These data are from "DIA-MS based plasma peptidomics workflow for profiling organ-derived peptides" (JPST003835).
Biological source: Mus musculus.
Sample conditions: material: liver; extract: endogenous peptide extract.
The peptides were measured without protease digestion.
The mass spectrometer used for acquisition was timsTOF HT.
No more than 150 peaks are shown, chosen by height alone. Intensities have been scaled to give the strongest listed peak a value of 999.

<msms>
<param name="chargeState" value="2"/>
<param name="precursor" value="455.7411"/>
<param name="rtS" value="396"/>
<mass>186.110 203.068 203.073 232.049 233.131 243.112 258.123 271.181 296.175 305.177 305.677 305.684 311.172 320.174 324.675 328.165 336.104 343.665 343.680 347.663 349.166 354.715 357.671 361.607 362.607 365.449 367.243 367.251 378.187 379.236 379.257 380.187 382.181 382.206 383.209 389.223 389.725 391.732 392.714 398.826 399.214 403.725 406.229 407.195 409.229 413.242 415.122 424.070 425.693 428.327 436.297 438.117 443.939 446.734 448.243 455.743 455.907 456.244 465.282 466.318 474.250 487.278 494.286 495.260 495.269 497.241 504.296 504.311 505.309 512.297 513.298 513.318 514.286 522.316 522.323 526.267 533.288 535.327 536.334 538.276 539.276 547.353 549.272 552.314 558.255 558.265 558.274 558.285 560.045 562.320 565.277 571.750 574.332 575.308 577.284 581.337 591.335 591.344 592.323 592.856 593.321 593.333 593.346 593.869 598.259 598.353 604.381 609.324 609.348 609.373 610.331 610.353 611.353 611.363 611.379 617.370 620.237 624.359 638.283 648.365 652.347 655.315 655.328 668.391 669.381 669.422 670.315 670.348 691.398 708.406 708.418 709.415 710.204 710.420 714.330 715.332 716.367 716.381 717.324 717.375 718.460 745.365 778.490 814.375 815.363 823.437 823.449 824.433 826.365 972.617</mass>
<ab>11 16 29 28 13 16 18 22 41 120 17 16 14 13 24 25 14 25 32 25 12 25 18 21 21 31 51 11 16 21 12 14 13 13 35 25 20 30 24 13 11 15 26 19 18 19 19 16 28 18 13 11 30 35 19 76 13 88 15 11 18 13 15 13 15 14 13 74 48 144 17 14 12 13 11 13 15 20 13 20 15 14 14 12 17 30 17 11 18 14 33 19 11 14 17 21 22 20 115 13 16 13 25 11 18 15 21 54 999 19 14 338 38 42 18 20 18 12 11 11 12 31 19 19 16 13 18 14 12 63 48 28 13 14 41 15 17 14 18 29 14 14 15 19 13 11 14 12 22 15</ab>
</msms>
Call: SDVPIRHS
Confidence: 99%
Modifications: none | Calculated mass: 909.4668 Da | Explained intensity: 49% | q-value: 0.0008 | Protein's organism: Mus musculus
Fragment annotation:
b2 203.07
y2 243.11
y5-H2O++ 296.18
y5++ 305.18
y5++ M+1 305.68
y6++ 354.72
internal PIR 367.25
y3-NH3 382.18
y3 399.21
precursor-H2O++ 446.73
precursor++ 455.74
internal VPIR 466.32
y4-H2O 494.29
y4-NH3 495.27
internal PIRH 504.31
y4 512.30
y4 M+1 513.30
y5-H2O 591.34
y5-NH3 592.32
y5-NH3 M+1 593.32
y5 609.35
y5 M+1 610.35
y5 M+2 611.35
y6-NH3 691.40
y6 708.42
y6 M+1 709.42
y6 M+2 710.42
y7 823.45